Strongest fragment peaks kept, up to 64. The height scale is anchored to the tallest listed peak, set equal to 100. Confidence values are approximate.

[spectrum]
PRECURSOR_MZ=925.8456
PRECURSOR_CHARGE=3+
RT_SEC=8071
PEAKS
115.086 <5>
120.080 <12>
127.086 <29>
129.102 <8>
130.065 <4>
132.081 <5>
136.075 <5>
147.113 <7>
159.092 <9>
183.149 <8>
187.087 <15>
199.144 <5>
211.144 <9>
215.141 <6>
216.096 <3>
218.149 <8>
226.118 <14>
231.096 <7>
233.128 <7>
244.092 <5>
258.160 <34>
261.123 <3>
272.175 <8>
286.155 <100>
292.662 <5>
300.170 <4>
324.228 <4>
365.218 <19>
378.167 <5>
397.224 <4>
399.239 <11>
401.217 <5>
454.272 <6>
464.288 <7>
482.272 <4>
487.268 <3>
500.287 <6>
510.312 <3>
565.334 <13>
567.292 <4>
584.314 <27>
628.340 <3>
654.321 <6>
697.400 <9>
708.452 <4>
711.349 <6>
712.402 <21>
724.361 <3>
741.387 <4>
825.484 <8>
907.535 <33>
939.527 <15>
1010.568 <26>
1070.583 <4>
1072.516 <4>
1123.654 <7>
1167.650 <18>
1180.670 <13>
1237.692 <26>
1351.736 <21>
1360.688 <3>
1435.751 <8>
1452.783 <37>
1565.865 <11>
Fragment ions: y5 487.268 | y6 +P 584.314 | y6 2+ 292.662 | y7 +L 697.400 | y9 +PI 907.535 | y9 2+ 454.272 | y11 +PY 1167.650 | b2 +VV 199.144 | b6 708.452 | y6-NH3 567.292 | immonium F 120.080 | immonium Y 136.075 | immonium W 159.092
Peptide matches:
* VVLPLWLNFDGEPQPYPILPPGTGR	fairly high
Formula: C133H199N31O34
Calculated monoisotopic mass: 2774.4796 Da
Intensity explained: 19%
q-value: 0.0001
From protein: von Hippel-Lindau disease tumor suppressor (Vhl, P40338)
Position in protein: 49-73
Protein's organism: Mus musculus
Observed mass: 2774.515 Da

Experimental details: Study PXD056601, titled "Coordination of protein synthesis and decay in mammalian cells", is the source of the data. The biological material was derived from Mus musculus. Proteins were digested with trypsin. MS2 spectra: HCD, acquired on Orbitrap Exploris 480.